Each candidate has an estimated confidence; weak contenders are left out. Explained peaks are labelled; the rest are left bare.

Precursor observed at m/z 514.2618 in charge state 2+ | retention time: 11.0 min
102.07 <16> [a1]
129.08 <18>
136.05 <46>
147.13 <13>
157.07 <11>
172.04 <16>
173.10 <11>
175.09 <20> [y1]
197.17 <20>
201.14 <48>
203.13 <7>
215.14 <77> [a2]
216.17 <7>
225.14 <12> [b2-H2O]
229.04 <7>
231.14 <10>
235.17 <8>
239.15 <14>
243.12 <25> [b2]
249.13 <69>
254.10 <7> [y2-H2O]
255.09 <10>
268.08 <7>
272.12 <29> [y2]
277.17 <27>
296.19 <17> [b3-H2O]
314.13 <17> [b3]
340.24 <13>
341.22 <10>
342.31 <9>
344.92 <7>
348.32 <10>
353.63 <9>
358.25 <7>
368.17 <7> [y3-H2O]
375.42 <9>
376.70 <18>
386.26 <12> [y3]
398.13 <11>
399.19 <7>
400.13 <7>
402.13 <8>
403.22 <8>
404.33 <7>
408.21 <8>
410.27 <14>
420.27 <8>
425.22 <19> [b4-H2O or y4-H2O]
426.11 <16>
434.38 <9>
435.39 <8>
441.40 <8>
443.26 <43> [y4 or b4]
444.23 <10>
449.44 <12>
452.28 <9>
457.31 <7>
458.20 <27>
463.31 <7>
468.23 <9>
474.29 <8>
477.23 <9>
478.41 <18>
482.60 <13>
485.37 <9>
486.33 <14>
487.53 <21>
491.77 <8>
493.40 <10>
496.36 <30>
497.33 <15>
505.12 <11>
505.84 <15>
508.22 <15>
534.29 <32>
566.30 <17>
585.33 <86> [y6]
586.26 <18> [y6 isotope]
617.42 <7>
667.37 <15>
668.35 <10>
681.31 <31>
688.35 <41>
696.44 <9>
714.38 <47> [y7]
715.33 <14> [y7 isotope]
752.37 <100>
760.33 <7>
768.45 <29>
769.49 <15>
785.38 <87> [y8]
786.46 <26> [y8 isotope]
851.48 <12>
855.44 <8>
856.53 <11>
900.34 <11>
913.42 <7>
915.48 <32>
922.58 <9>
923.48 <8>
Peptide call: EIAEAAGNPR
Confidence: 99%
Chemical formula: C42H70N14O16; Share of listed intensity explained: 32%; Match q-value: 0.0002; Protein match: Methylated-DNA--protein-cysteine methyltransferase (Ccel_1140, B8HZZ7); Residues: 107-116; Organism: Ruminiclostridium cellulolyticum; Residues the ladder does not order: E1-I2, A5-G7

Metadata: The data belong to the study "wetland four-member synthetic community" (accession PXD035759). Sample conditions: organism: Ruminiclostridium cellulolyticum + Desulfovibrio vulgaris + Methanospirillum hungatei + Methanosaeta concilii; strain: H10 + Hildenborough + JF-1 + GP6; material: cells (quad-culture cell pellet); medium: modified VM medium with 10 g/L cellulose. Proteins were proteolysed with trypsin. Note that the data were acquired on LTQ Orbitrap Elite with HCD fragmentation. Fragment masses are of low resolution, good to about 0.5 m/z.